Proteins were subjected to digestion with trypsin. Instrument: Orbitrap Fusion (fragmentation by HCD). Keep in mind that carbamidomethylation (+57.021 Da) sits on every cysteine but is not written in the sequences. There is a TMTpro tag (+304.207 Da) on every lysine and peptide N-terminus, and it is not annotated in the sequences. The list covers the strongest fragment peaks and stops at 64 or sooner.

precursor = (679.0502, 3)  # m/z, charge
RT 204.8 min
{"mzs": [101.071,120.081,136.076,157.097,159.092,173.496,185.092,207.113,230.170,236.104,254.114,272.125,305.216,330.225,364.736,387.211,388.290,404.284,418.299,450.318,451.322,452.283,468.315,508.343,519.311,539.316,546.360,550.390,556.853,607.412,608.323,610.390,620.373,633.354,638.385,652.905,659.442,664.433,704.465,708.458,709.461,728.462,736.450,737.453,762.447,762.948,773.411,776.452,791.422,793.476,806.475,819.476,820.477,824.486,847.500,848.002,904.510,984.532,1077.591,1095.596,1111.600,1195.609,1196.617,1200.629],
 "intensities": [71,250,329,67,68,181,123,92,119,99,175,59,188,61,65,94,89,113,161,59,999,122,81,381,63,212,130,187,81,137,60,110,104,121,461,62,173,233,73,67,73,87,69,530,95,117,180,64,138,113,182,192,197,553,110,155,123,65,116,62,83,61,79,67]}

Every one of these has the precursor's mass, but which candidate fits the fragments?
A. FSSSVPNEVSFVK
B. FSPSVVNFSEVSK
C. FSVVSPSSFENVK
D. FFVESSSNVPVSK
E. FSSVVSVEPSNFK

Best fit: C

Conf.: 99%
Assigned peaks:
- F immonium, 120.081
- internal-SP-CO, 157.097
- internal-SP, 185.092
- internal-SPS-H2O, 254.114
- internal-SPS, 272.125
- cleaved tag, 305.216
- y1+, 451.322
- b1+, 452.283
- b2+, 539.316
- y2+, 550.390
- a3+, 610.390
- b3-H2O+, 620.373
- b3+, 638.385
- y3+, 664.433
- a4+, 709.461
- b4+, 737.453
- y4-NH3+, 776.452
- y4+, 793.476
- b5-H2O+, 806.475
- b5+, 824.486
- b8-H2O+, 1077.591
- b8+, 1095.596